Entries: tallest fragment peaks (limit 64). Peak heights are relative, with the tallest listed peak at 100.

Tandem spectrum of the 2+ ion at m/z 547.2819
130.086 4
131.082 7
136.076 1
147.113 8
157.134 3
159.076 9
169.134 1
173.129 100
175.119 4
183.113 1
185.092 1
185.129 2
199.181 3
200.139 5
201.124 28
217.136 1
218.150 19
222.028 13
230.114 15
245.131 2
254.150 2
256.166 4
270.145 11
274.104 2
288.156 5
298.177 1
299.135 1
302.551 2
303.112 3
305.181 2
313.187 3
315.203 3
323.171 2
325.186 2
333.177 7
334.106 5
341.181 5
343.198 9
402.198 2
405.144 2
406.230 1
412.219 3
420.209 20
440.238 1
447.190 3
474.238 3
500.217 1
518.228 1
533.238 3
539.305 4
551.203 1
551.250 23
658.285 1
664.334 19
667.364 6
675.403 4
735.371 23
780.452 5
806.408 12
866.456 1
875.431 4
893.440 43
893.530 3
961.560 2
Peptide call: SLSAALMSDAK [99%]
Elemental formula: C45H80N12O17S
Theoretical neutral mass: 1092.5485 Da
Share of listed intensity explained: 84%
Protein match: Thylakoid lumenal 17.4 kDa protein, chloroplastic (KK1_003971, A0A151SSI1)
Location: 132-142
Organism: Cajanus cajan
Marked peaks: [(173.129, "a2"), (893.440, "y9"), (201.124, "b2"), (735.371, "y7"), (551.250, "y5"), (420.209, "y4"), (664.334, "y6"), (218.150, "y2"), (230.114, "int(SAA)"), (806.408, "y8"), (270.145, "b3-18"), (343.198, "int(LSAA)"), (159.076, "int(SA)"), (147.113, "y1"), (131.082, "int(SA-28)"), (333.177, "y3"), (341.181, "b4-18"), (334.106, "int(MSD)"), (200.139, "y2-18"), (288.156, "b3"), (875.431, "y9-18"), (130.086, "y1-17"), (256.166, "int(AAL)"), (412.219, "b5-18"), (157.134, "int(AL-28)"), (533.238, "y5-18"), (447.190, "int(LMSD)"), (245.131, "int(LM)"), (402.198, "y4-18"), (405.144, "int(MSDA)"), (185.129, "int(AL)"), (274.104, "int(SDA)"), (183.113, "b2-18"), (217.136, "int(LM-28)")]
Likely also present: MGNIGVLTGTK [z=2] - b3 303.112, y3 305.181, y4 406.230, y7 675.403

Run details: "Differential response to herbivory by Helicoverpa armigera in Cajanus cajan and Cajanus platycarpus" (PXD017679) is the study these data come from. Taxon: Cajanus cajan. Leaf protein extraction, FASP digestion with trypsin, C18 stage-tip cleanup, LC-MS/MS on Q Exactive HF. The sample: material: leaf. The peptides come from proteins digested with trypsin. The data come from Q Exactive HF.